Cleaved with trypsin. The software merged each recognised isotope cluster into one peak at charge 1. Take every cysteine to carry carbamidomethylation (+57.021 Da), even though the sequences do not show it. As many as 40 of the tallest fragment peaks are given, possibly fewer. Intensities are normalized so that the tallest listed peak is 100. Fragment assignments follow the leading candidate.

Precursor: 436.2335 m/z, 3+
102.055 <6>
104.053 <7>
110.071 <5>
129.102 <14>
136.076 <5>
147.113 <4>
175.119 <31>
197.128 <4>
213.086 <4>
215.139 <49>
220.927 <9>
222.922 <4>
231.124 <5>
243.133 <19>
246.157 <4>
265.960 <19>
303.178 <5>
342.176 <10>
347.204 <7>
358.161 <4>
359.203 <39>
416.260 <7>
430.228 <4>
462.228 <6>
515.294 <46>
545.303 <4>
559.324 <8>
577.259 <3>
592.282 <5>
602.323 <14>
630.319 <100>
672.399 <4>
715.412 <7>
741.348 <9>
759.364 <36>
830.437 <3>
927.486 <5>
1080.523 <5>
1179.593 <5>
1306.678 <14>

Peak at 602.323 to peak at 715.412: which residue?
gap=113.089; residue=leucine or isoleucine (L/I); residue mass=113.084

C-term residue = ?
R (arginine).

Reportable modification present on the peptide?
No.

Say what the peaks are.
175.12: y1
303.18: y2
416.26: y3
545.30: y4
602.32: y5
715.41: y6
830.44: y7
927.49: y8
592.28: b5
430.23: precursor-H2O 3+
1306.68: precursor
102.06: Imm-E
110.07: Imm-H

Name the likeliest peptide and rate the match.
NKHPDLGEIQR (confidence 99%)

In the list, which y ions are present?
y1, y2, y3, y4, y5, y6, y7 and y8.

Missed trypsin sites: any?
Missed after K2; count 1.

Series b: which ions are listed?
b5.